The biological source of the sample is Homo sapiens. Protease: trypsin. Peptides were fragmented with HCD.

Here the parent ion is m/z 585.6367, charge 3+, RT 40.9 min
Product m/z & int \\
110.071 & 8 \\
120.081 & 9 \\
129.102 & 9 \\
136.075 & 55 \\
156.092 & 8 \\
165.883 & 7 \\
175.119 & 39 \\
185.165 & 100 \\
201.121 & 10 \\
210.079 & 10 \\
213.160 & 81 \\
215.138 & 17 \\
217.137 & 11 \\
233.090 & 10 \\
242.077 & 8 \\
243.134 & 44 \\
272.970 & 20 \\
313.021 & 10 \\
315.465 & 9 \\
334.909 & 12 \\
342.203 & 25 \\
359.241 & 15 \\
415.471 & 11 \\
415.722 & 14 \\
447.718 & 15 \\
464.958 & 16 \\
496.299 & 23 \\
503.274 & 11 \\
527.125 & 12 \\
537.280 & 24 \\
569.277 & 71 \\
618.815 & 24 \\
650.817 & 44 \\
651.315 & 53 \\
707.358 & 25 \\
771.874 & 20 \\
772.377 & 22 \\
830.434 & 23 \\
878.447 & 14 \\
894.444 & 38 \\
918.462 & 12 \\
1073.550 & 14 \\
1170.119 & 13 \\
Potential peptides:
* VLELYSGVGGM[Oxidation]HHALR | 0.99
Error: -2.9 ppm | Bond coverage: 8 of 15 | Source protein: tRNA (cytosine(38)-C(5))-methyltransferase (TRDMT1, O14717) | Protein positions: 6-21 | Organism: Homo sapiens | Observed mass: 1753.888 Da
Identified fragments: 175.119 y1, 359.241 y3, 496.299 y4, 894.444 y8, 447.718 y8^2, 569.277 y11^2, 650.817 y12^2, 707.358 y13^2, 771.874 y14^2, 213.160 b2, 342.203 b3, 830.434 y8-CH4SO, 415.722 y8-CH4SO^2, 618.815 y12-CH4SO^2, 185.165 a2, 215.138 LE-CO internal, 243.134 LE internal, 110.071 Imm-H, 136.075 Imm-Y, 651.315 y12^2 M+1, 772.377 y14^2 M+1